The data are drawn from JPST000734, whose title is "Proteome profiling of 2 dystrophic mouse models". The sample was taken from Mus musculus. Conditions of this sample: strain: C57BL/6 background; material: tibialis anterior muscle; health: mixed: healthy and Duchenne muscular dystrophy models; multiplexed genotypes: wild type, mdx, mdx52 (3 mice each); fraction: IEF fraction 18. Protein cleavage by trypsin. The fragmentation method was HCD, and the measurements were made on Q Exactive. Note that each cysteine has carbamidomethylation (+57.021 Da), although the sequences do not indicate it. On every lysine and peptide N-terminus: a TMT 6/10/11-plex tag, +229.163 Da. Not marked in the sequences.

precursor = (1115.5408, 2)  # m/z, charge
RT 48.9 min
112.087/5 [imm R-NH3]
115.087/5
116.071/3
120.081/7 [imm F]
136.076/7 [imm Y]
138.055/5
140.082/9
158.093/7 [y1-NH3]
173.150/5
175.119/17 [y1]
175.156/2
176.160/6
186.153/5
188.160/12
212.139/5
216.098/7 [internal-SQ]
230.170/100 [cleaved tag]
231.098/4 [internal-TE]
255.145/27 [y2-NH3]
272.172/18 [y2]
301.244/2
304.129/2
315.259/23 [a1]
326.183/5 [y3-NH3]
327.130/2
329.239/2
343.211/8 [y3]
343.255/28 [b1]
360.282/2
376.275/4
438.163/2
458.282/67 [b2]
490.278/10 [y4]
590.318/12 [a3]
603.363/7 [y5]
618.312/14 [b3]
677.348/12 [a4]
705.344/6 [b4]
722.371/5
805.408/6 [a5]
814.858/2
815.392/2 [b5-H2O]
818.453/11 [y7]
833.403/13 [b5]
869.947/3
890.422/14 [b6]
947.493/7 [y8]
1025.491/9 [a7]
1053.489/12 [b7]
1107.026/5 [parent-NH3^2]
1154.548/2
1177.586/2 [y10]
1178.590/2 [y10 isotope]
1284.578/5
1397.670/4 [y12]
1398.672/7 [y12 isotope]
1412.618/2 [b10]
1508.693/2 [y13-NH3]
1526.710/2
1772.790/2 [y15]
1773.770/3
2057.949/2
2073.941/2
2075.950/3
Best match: LDCSQGYTEENTIFAPR
Estimated confidence: 0.99
Modified residues: only the fixed ones; Chemical formula: C93[13C]4H149N24[15N]O33S; Matched intensity: 83%; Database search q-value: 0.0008; Organism: Mus musculus; Precursor neutral mass: 2229.067 Da